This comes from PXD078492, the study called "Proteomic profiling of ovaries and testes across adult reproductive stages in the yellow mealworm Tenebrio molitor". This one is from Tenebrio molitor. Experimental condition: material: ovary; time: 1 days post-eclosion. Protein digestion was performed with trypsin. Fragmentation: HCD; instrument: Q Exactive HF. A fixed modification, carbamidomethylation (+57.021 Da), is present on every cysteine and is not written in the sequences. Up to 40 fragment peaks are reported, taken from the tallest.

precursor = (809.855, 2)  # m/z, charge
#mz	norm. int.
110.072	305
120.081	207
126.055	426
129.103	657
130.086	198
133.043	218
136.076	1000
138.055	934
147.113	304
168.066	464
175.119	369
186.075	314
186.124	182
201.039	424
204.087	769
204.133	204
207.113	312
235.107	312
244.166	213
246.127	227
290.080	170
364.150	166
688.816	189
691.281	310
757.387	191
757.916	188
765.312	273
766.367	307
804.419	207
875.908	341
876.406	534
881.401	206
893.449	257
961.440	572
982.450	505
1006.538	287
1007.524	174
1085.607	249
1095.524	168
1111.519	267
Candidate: YAECITDGFENTAK
Estimated confidence: very high
PTMs: only the fixed ones; Chemical formula: C69H103N17O26S; Calculated mass: 1617.6981 Da; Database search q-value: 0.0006; Protein's organism: Tenebrio molitor; Observed mass: 1617.695 Da; Order not fixed by the main ion series: Y1-A2, G8-A13
Peak labels: 136.076 Y immonium, 129.103 y1-H2O, 982.450 y9, 235.107 b2, 207.113 a2, 766.367 y7, 147.113 y1, 133.043 C(cam) immonium, 120.081 F immonium, 881.401 y8, 130.086 y1-NH3, 1095.524 y10, 364.150 b3